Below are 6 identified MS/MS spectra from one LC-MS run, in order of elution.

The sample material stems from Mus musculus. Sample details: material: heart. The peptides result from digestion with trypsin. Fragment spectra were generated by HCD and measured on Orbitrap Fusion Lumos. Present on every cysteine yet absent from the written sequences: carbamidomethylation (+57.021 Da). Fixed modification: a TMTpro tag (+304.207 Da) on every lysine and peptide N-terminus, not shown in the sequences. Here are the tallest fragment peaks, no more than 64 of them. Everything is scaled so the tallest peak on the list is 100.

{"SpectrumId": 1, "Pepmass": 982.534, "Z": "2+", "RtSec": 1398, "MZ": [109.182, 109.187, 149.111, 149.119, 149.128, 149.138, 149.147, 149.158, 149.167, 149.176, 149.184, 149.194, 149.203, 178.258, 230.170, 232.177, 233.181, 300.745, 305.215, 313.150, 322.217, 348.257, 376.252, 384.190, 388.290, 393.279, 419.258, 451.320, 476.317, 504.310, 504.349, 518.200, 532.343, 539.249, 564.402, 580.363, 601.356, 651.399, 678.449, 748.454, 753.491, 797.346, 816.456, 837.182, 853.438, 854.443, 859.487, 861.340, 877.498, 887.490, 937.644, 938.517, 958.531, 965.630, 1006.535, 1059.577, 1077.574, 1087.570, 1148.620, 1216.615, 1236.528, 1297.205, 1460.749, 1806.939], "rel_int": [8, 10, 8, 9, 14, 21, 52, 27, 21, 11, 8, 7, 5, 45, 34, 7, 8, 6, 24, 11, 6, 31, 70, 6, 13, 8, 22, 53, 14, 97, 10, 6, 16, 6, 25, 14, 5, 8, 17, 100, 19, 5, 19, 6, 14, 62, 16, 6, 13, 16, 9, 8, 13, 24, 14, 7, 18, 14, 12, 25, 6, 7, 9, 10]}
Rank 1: AQPSQAAEEPAEK - very high, 99%
Identified fragments: 305.215: intact tag, 313.150: int QPS, 348.257: a1, 376.252: b1, 384.190: int PSQA, 451.320: y1, 476.317: a2, 504.310: b2, 580.363: y2, 651.399: y3, 748.454: y4, 816.456: b5, 859.487: y5-H2O, 877.498: y5, 887.490: b6, 958.531: b7, 1006.535: y6, 1059.577: a8, 1077.574: y7, 1087.570: b8, 1148.620: y8, 1216.615: b9, 1460.749: y11

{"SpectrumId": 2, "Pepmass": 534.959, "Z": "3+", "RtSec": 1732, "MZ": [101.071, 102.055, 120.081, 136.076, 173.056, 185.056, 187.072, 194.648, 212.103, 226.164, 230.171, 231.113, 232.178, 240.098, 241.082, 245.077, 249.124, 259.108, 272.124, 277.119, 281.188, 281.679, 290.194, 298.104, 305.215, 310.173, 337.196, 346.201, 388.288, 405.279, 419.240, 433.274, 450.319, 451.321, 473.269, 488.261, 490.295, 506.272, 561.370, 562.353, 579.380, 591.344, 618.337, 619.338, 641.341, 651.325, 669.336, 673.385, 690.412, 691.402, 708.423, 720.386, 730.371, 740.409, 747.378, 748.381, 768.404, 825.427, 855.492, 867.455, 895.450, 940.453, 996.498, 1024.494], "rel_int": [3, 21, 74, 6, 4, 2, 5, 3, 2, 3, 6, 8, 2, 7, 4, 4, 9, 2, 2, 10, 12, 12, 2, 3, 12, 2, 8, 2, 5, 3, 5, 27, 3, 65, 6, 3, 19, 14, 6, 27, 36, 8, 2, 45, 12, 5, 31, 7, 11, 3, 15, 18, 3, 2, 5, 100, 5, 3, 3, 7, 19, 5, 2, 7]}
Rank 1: QGEEFEQK - very high, 99%
Identified fragments: 101.071: Imm-Q, 102.055: Imm-E, 120.081: Imm-F, 187.072: int GE, 226.164: y1++, 249.124: int EF-CO, 259.108: int EF-H2O, 277.119: int EF, 281.679: y2-NH3++, 290.194: y2++, 305.215: intact tag, 346.201: y3-NH3++, 405.279: a1, 419.240: y4-H2O++, 433.274: b1, 451.321: y1, 473.269: b2-NH3, 490.295: b2, 561.370: y2-H2O, 562.353: y2-NH3, 579.380: y2, 591.344: a3, 619.338: b3, 690.412: y3-H2O, 691.402: y3-NH3, 708.423: y3, 720.386: a4, 730.371: b4-H2O, 748.381: b4, 855.492: y4, 867.455: a5, 895.450: b5, 996.498: a6, 1024.494: b6

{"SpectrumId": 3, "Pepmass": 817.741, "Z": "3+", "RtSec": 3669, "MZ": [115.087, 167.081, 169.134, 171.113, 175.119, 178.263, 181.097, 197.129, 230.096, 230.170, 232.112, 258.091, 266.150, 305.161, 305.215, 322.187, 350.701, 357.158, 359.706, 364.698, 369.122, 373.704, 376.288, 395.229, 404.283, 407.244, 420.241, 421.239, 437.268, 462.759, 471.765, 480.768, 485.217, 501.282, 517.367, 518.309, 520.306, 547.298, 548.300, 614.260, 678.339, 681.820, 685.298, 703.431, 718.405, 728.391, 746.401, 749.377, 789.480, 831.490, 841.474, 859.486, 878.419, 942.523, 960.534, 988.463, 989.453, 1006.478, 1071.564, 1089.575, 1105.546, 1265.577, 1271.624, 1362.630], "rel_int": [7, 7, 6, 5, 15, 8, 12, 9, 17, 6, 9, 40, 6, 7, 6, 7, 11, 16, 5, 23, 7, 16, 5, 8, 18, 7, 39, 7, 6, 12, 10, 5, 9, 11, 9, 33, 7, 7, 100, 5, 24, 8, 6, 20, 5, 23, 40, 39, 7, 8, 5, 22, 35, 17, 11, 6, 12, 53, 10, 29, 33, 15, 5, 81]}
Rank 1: DQPTLTEPCVQEACPVFR - very high, 99%
Identified fragments: 169.134: int PV-CO, 175.119: y1, 197.129: int PV, 230.096: int PC-CO, 258.091: int PC, 305.161: y2-NH3, 305.215: intact tag, 322.187: y2, 357.158: int PCV, 420.241: b1, 485.217: int PCVQ, 501.282: y4-NH3, 518.309: y4, 520.306: a2, 548.300: b2, 614.260: int PCVQE, 678.339: y5, 681.820: y11++, 685.298: int PCVQEA, 718.405: a4, 728.391: b4-H2O, 746.401: b4, 749.377: y6, 831.490: a5, 841.474: b5-H2O, 859.486: b5, 878.419: y7, 942.523: b6-H2O, 960.534: b6, 988.463: y8-H2O, 989.453: y8-NH3, 1006.478: y8, 1071.564: b7-H2O, 1089.575: b7, 1105.546: y9, 1265.577: y10, 1362.630: y11

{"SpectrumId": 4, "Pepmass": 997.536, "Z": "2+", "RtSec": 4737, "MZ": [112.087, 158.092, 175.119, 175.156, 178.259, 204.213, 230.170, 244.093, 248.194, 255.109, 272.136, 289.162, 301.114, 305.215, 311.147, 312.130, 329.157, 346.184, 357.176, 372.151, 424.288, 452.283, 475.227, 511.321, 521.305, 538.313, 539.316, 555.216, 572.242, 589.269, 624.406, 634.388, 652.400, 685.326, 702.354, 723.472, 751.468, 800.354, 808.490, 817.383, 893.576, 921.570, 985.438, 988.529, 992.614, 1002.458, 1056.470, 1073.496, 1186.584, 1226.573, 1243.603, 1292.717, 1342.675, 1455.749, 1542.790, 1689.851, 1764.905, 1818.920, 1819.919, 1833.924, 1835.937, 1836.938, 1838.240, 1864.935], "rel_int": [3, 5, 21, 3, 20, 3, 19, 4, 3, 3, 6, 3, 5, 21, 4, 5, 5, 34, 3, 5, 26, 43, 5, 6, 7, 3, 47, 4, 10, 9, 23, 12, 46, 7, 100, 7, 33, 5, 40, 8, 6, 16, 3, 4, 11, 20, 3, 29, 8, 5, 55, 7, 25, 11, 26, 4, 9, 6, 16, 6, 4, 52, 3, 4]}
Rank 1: FSLVGIAGQDLNEGNR - very high, 99%
Identified fragments: 112.087: Imm-R-NH3, 158.092: y1-NH3, 175.119: y1, 244.093: int QD, 272.136: y2-NH3, 289.162: y2, 301.114: int GQD, 305.215: intact tag, 329.157: y3-NH3, 346.184: y3, 357.176: int QDL, 372.151: int AGQD, 424.288: a1, 452.283: b1, 475.227: y4, 511.321: a2, 521.305: b2-H2O, 539.316: b2, 572.242: y5-NH3, 589.269: y5, 624.406: a3, 634.388: b3-H2O, 652.400: b3, 685.326: y6-NH3, 702.354: y6, 723.472: a4, 751.468: b4, 800.354: y7-NH3, 808.490: b5, 817.383: y7, 893.576: a6, 921.570: b6, 985.438: y9-NH3, 988.529: prec-H2O++, 992.614: b7, 1002.458: y9, 1056.470: y10-NH3, 1073.496: y10, 1186.584: y11, 1226.573: y12-NH3, 1243.603: y12, 1292.717: b10, 1342.675: y13, 1455.749: y14, 1542.790: y15

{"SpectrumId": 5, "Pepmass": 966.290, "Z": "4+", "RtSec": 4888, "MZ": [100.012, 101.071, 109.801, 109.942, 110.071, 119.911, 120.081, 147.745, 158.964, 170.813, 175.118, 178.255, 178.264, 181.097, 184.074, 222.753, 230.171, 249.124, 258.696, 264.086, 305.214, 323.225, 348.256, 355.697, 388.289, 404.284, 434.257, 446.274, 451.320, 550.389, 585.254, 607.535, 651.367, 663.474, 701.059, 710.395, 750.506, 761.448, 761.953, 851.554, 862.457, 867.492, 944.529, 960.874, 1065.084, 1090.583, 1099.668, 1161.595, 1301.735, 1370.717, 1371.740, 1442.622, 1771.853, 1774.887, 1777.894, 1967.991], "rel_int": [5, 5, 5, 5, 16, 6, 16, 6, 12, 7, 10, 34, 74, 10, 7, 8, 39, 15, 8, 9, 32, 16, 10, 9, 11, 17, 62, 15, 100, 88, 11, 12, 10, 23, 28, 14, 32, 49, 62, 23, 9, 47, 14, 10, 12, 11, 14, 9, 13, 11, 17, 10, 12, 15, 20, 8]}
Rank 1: EPPSFVQKPDPM[Oxidation]DVLTGSNVTFTSIVK - high, 90%
Identified fragments: 101.071: Imm-Q, 120.081: Imm-F, 249.124: int TF, 305.214: intact tag, 434.257: b1, 451.320: y1, 550.389: y2, 663.474: y3, 750.506: y4, 761.448: b8++, 761.953: b8++ isotope, 851.554: y5, 862.457: b5, 867.492: b10++, 1065.084: y17++, 1099.668: y7

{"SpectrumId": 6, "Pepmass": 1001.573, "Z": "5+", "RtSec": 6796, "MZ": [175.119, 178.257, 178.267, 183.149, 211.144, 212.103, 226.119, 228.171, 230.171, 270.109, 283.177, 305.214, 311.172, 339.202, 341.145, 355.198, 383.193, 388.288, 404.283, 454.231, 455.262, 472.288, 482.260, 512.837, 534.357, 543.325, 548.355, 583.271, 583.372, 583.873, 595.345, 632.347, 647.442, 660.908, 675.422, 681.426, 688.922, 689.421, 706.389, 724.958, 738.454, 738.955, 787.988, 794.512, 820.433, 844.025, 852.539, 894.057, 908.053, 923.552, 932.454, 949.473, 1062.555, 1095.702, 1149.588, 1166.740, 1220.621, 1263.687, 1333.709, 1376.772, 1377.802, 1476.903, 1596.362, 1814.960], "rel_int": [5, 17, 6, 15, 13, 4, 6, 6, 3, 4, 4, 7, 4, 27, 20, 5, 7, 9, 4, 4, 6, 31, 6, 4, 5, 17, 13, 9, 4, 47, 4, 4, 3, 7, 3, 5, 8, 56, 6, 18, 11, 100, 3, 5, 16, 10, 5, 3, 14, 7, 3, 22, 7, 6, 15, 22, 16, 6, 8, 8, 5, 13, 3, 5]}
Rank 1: VKTSAAPGGVPLQPQDLEFTKLPNGLVIASLENYAPLSR - very high, 99%
Identified fragments: 175.119: y1, 183.149: int PL-CO, 211.144: int PL, 212.103: int PN, 226.119: int QP, 305.214: intact tag, 311.172: int PGGV, 339.202: int PLQ, 341.145: int PQD, 404.283: b1, 454.231: int PQDL, 455.262: y4-NH3, 472.288: y4, 512.837: b4++, 534.357: int KT, 543.325: y5, 548.355: b5++, 583.271: int PQDLE, 583.873: b6++, 647.442: int TKL, 660.908: b8++, 681.426: int FTK, 689.421: b9++, 706.389: y6, 738.955: b10++, 794.512: int FTKL, 820.433: y7, 844.025: b12++, 908.053: b13++, 932.454: y8-NH3, 949.473: y8, 1062.555: y9, 1095.702: b5, 1149.588: y10, 1166.740: b6, 1220.621: y11, 1333.709: y12, 1476.903: b10